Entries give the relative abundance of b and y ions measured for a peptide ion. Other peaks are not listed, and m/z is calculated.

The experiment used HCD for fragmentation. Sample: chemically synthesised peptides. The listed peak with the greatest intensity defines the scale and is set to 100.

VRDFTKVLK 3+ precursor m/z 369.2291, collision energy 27
147.113/76 (y1)
244.184/10 (y4^2)
256.177/7 (b2)
260.197/55 (y2)
294.708/10 (y5^2)
310.164/10 (b5^2)
359.265/69 (y3)
368.242/45 (y6^2)
371.204/100 (b3)
374.211/14 (b6^2)
423.745/66 (b7^2)
480.287/38 (b8^2)
487.360/52 (y4)
503.806/14 (y8^2)
518.272/72 (b4)
588.408/24 (y5)
619.320/86 (b5)
747.415/55 (b6)
846.483/17 (b7)

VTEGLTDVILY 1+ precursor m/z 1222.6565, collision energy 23
387.187/1 (b4)
500.271/5 (b5)
601.319/6 (b6)
716.346/29 (b7)
723.392/4 (y6)
815.415/79 (b8)
893.498/2 (y8)
928.499/100 (b9)
1022.540/2 (y9)
1041.583/53 (b10)

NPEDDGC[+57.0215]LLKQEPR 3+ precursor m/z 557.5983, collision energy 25
212.103/23 (b2)
272.172/69 (y2)
329.188/23 (y5^2)
341.146/12 (b3)
385.730/12 (y6^2)
401.214/8 (y3)
442.272/8 (y7^2)
522.287/8 (y8^2)
529.273/31 (y4)
550.798/92 (y9^2)
608.311/46 (y10^2)
657.368/12 (y5)
665.825/100 (y11^2)
700.312/8 (b12^2)
730.346/92 (y12^2)
770.452/4 (y6)
778.872/31 (y13^2)

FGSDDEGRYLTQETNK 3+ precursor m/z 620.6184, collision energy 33
147.113/18 (y1)
205.097/40 (b2)
261.156/20 (y2)
292.129/5 (b3)
362.203/18 (y3)
407.156/3 (b4)
491.246/10 (y4)
498.753/1 (y8^2)
576.804/1 (y9^2)
605.315/15 (y10^2)
619.305/7 (y5)
669.836/23 (y11^2)
720.352/18 (y6)
727.350/22 (y12^2)
784.863/18 (y13^2)
828.379/53 (y14^2)
833.436/3 (y7)
856.890/100 (y15^2)
996.500/3 (y8)
1140.496/2 (b10)
1209.622/2 (y10)
1369.602/1 (b12)

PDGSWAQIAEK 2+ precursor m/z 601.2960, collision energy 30
147.113/53 (y1)
213.087/98 (b2)
270.108/47 (b3)
276.155/29 (y2)
347.193/63 (y3)
357.140/42 (b4)
423.229/3 (y7^2)
460.277/40 (y4)
543.220/12 (b5)
588.335/35 (y5)
614.257/13 (b6)
659.372/82 (y6)
742.315/26 (b7)
845.452/71 (y7)
855.400/14 (b8)
932.484/24 (y8)
989.505/99 (y9)
1055.479/7 (b10)
1104.532/100 (y10)

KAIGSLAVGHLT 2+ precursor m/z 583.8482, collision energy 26
120.066/1 (y1)
200.139/8 (b2)
233.150/8 (y2)
313.223/9 (b3)
370.208/4 (y3)
370.245/2 (b4)
427.230/11 (y4)
457.277/3 (b5)
467.777/100 (b10^2)
484.282/1 (y10^2)
524.319/91 (b11^2)
526.298/6 (y5)
570.361/5 (b6)
597.336/7 (y6)
641.398/4 (b7)
710.420/3 (y7)
740.466/8 (b8)
797.488/12 (b9)
854.473/13 (y9)
934.547/11 (b10)
967.557/14 (y10)
1038.594/10 (y11)

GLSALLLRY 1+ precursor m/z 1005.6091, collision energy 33
171.113/7 (b2)
258.145/14 (b3)
329.182/43 (b4)
338.182/18 (y2)
442.266/100 (b5)
451.266/14 (y3)
555.350/79 (b6)
668.434/14 (b7)
677.434/11 (y5)
824.535/83 (b8)

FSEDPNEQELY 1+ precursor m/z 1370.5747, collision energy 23
479.177/3 (b4)
552.266/3 (y4)
690.273/9 (b6)
819.316/30 (b7)
892.405/69 (y7)
947.374/41 (b8)
1007.432/16 (y8)
1076.417/60 (b9)
1136.474/6 (y9)
1189.501/100 (b10)
1223.506/1 (y10)

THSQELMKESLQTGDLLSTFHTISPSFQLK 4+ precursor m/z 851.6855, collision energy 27
147.113/11 (y1)
239.114/100 (b2)
260.197/11 (y2)
326.146/16 (b3)
542.758/5 (b9^2)
579.319/16 (y10^2)
583.247/11 (b5)
586.274/11 (b10^2)
696.331/16 (b6)
706.846/11 (b12^2)
719.409/21 (y6)
746.893/11 (y13^2)
757.369/11 (b13^2)
795.390/16 (b21^3)
803.435/5 (y14^2)
806.441/32 (y7)
827.372/26 (b7)
829.072/11 (b22^3)
859.977/11 (y15^2)
866.767/5 (b23^3)
899.936/32 (b16^2)
903.470/5 (y24^3)
917.491/5 (y16^2)
919.525/21 (y8)
941.165/11 (y25^3)
946.002/32 (y17^2)
956.478/11 (b17^2)
996.525/53 (y18^2)
1020.572/32 (y9)
1026.865/5 (y27^3)
1055.876/68 (y28^3)
1060.555/16 (y19^2)
1086.543/5 (b29^3)
1157.631/11 (y10)
1160.613/16 (y21^2)

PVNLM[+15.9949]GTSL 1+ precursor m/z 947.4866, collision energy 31
197.128/18 (b2)
219.134/3 (y2)
311.171/100 (b3)
377.203/2 (y4)
424.255/41 (b4)
524.238/13 (y5)
571.291/24 (b5)
628.312/8 (b6)
637.323/10 (y6)
729.360/9 (b7)
751.365/3 (y7)
816.392/5 (b8)

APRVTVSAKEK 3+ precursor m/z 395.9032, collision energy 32
147.113/40 (y1)
169.097/9 (b2)
263.161/9 (b5^2)
276.155/29 (y2)
281.663/10 (y5^2)
325.198/9 (b3)
404.250/28 (y3)
424.267/20 (b4)
475.287/23 (y4)
509.306/9 (y9^2)
520.298/5 (b10^2)
525.314/96 (b5)
557.833/41 (y10^2)
562.320/100 (y5)
624.383/19 (b6)
661.388/9 (y6)
711.415/24 (b7)
782.452/7 (b8)

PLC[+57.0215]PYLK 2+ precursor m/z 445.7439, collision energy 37
147.113/100 (y1)
211.144/64 (b2)
260.197/76 (y2)
371.175/86 (b3)
423.260/26 (y3)
468.228/22 (b4)
520.313/77 (y4)
631.291/8 (b5)
680.344/28 (y5)
793.428/13 (y6)

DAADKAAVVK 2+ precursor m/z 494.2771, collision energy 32
147.113/100 (y1)
187.071/99 (b2)
246.181/52 (y2)
258.108/21 (b3)
308.213/9 (y6^2)
322.156/2 (b7^2)
345.250/10 (y3)
365.727/18 (y7^2)
373.135/16 (b4)
401.245/77 (y8^2)
416.287/16 (y4)
436.764/55 (y9^2)
487.324/43 (y5)
501.230/8 (b5)
572.267/22 (b6)
615.419/42 (y6)
643.305/55 (b7)
730.446/60 (y7)
742.373/71 (b8)
801.483/58 (y8)
841.441/14 (b9)
872.520/2 (y9)